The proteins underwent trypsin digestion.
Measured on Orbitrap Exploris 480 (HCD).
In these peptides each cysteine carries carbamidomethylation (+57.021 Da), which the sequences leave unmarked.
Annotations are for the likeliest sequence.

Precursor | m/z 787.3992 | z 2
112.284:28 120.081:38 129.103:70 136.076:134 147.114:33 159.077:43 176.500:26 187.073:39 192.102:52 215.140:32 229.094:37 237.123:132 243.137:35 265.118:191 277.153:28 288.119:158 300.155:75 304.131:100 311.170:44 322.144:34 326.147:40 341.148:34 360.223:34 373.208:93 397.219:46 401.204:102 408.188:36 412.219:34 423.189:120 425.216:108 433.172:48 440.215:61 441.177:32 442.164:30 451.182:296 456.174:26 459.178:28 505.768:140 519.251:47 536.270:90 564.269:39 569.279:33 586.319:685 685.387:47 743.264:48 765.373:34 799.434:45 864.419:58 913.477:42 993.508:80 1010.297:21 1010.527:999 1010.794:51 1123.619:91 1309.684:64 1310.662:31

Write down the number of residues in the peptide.
14 residues.

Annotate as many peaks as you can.
y1: 147.114
y3: 360.223
y5: 586.319
y6: 685.387
y7: 799.434
y8: 913.477
y9: 1010.527
y9^2: 505.768
y10: 1123.619
y12: 1309.684
b2: 265.118
b3: 322.144
b4: 451.182
b5: 564.269
y1-18: 129.103
y9-17: 993.508
b3-18: 304.131
b4-18: 433.172
a2: 237.123
a4: 423.189
a5: 536.270
int TG: 159.077
int GE: 187.073
int EI-28: 215.140
int NN: 229.094
int EI: 243.137
int TGE: 288.119
int GEI: 300.155
int NVP: 311.170
int PNN: 326.147
int PEN: 341.148
int TGEI: 401.204
int PNNV: 425.216
int NVPE: 440.215
imm(Y): 136.076

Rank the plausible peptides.
1) YTGEIPNNVPENVK: very strong

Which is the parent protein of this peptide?
glucuronosyltransferase (ugt1b7, D3XD69), residues 352 to 365 (not unique: other genes encoding it, 4).

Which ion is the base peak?
For m/z 1010.527, the assignment is y9: the last 9 residues (PNNVPENVK), charge 1+.

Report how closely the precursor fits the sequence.
Calculated m/z 787.3965 implies an error of +3.5 ppm.